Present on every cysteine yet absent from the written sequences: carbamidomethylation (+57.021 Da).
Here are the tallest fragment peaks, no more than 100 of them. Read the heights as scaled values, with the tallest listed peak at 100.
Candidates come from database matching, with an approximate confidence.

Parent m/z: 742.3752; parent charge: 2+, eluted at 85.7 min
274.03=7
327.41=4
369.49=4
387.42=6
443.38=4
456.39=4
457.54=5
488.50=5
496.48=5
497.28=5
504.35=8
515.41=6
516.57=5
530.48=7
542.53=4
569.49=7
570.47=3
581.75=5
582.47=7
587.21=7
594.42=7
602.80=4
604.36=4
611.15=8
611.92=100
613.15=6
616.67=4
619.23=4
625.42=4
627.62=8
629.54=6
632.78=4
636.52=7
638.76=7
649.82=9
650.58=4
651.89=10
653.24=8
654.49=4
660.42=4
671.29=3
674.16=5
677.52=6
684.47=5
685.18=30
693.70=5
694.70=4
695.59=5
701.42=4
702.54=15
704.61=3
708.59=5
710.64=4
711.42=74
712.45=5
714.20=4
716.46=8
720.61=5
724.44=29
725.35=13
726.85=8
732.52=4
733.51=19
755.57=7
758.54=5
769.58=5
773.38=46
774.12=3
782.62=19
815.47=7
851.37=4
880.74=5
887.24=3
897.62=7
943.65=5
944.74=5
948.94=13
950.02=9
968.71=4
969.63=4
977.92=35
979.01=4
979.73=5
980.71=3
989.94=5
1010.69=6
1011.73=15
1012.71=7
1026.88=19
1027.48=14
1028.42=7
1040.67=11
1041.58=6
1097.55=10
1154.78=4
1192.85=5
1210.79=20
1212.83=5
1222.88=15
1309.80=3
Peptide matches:
* LSEWADAPVQLPTG - 99%
Modifications: none; Formula: C67H102N16O22; Monoisotopic mass: 1482.7355 Da; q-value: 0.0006; From protein: Lipoprotein (MXAN_6709, Q1CXP7); Residues: 452-465; Taxon: Myxococcus xanthus; Observed mass: 1482.736 Da; Order not shown by the fragments: L1-E3, P8-V9, P12-G14
Explained peaks:
- y(4), 387.42
- y(5), 515.41
- y(7), 711.42
- y(8), 782.62
- y(9), 897.62
- y(10), 968.71
- y(11), 1154.78
- b(6), 702.54
- b(7), 773.38
- b(9), 969.63
- b(10), 1097.55
- b(11), 1210.79
- b(5)-H2O, 569.49
- b(6)-H2O, 684.47
- precursor-H2O^2+, 733.51
- b(5)-H2O isotope, 570.47
- y(7) isotope, 712.45

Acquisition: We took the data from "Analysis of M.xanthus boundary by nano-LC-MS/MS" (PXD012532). Organism of origin: Myxococcus xanthus DK 1622. Conditions of this sample: strain: DK1622; material: colony cells from interaction zone; medium: CTT agar (1.5%); pairing: wild type with wild type (non-boundary); genotype: wild type. The sample was digested using trypsin. The peptide ions were fragmented by CID; the mass spectrometer was LTQ Orbitrap Velos. Low-resolution MS/MS; allow 0.5 m/z on fragment masses.